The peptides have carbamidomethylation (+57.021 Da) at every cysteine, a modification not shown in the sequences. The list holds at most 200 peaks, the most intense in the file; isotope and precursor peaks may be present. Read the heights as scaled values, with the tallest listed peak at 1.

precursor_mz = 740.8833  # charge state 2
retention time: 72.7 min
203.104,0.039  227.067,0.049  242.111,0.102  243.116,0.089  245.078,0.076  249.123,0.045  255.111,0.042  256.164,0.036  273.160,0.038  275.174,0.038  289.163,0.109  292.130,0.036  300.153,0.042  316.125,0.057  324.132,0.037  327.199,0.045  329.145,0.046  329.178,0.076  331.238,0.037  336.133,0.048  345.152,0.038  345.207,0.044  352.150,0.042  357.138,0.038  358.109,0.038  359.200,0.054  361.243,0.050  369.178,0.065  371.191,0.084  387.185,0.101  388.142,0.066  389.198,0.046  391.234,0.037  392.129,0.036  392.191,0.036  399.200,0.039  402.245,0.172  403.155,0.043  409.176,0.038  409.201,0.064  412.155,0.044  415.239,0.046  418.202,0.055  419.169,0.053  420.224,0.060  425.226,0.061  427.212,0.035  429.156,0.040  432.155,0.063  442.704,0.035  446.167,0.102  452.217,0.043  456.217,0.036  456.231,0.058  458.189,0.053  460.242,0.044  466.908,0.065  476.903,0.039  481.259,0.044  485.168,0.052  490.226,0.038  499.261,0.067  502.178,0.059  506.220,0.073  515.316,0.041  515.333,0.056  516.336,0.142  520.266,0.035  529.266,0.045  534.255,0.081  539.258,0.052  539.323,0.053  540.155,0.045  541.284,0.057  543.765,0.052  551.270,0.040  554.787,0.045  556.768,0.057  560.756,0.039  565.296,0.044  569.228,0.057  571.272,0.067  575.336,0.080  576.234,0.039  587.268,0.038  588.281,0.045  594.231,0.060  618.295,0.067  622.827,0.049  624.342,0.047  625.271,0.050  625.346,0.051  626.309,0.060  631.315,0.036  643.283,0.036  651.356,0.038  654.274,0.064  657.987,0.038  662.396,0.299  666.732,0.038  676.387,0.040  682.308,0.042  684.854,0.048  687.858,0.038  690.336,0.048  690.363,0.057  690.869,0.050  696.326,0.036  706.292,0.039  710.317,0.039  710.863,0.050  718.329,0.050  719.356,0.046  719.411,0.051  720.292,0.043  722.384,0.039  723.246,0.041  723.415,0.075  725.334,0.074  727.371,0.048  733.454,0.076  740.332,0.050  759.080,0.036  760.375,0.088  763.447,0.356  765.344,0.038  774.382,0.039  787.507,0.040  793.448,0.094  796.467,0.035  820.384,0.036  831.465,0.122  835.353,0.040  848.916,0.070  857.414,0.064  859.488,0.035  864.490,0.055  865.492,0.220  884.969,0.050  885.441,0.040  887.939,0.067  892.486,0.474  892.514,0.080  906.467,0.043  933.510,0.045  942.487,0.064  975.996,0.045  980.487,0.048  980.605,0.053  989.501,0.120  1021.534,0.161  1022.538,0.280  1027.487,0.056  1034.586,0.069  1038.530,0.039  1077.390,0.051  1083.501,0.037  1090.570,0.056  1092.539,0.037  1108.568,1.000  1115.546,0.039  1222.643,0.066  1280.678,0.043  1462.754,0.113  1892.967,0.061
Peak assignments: 289.163 (y2 +NR), 402.245 (y3 +L), 515.333 (y4 +L), 662.396 (y5 +F), 763.447 (y6 +T), 892.486 (y7 +E), 1021.534 (y8 +E), 1108.568 (y9 +S), 554.787 (y9^2), 690.363 (y12^2 +TGI), 203.104 (b2 +TT), 460.242 (b5 +GIS), 718.329 (b7 +EE), 242.111 (b3-H2O), 571.272 (b6-H2O), 690.336 (a7), 387.185 (int. GISE), 690.869 (y12^2 13C)
Proposed peptides:
- TTGISEETFLLNR (confidence 99%)
Organism: Schizosaccharomyces pombe | Measured neutral mass: 1479.752 Da | Order not fixed by the main ion series: G3-I4, N12-R13
Another precursor seems to contribute: AEDEGIAAVEYIAK/2 at m/z 739.87, with 331.238 (y3), 502.178 (b5), 793.448 (y7), 864.490 (y8), 1034.586 (y10)

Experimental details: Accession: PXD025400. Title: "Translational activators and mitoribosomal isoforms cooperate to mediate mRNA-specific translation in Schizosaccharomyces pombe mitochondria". The sample originates from Schizosaccharomyces pombe 927. Conditions of this sample: material: mitochondria; extract: anti-cMyc immunoprecipitate. The peptides result from digestion with trypsin. Spectra were acquired on timsTOF Pro.